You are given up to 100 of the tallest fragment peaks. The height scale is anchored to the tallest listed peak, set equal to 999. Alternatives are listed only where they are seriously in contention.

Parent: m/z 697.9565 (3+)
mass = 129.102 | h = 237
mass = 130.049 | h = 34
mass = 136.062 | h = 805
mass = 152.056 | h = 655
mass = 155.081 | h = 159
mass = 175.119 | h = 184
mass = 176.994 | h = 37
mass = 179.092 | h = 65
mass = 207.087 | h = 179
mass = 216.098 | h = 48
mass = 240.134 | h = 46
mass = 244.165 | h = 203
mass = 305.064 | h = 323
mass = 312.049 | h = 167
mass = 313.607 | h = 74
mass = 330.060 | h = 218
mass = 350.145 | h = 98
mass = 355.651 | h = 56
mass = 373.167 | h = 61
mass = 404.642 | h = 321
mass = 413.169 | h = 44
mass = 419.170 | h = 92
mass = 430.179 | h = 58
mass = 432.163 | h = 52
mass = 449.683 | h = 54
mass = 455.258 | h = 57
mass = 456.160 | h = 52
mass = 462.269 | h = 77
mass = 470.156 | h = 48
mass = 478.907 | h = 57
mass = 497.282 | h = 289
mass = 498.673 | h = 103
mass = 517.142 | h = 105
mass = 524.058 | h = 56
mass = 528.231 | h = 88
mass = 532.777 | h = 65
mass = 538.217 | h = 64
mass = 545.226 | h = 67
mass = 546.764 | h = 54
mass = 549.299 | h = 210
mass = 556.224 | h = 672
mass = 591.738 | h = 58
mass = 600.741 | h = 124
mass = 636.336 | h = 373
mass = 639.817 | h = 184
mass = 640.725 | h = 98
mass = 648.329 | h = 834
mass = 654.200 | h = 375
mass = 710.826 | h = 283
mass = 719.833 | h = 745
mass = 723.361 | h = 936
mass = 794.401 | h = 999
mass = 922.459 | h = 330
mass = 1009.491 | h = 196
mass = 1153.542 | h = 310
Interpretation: HS(+79.97)PDHPGMGSSQASSSSSLR 99%
PTMs: phosphorylation on S2; Elemental formula: C79H127N28O35PS; Monoisotopic mass: 2090.8477 Da; Protein match: Mediator of RNA polymerase II transcription subunit 19 (MED19, A0JLT2); Protein positions: 225-244; Neutral mass: 2090.848 Da
Fragment assignments:
* 175.12 = y1+
* 462.27 = y4+
* 549.30 = y5+
* 636.34 = y6+
* 723.36 = y7+
* 794.40 = y8+
* 922.46 = y9+
* 1009.49 = y10+
* 1153.54 = y12+
* 719.83 = y15++
* 305.06 = b2+
* 517.14 = b4+
* 654.20 = b5+
* 404.64 = b7++
* 498.67 = b9++
* 710.83 = y15-H2O++
* 207.09 = b2-H3PO4+
* 419.17 = b4-H3PO4+
* 556.22 = b5-H3PO4+
* 355.65 = b7-H3PO4++
* 449.68 = b9-H3PO4++
* 600.74 = b12-H3PO4++
* 640.73 = b12-H2O++
* 155.08 = internal PG
* 216.10 = internal SQ
* 350.15 = internal PDH

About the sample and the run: The sample is from Homo sapiens. Digestion: trypsin. Spectra from Q Exactive Plus.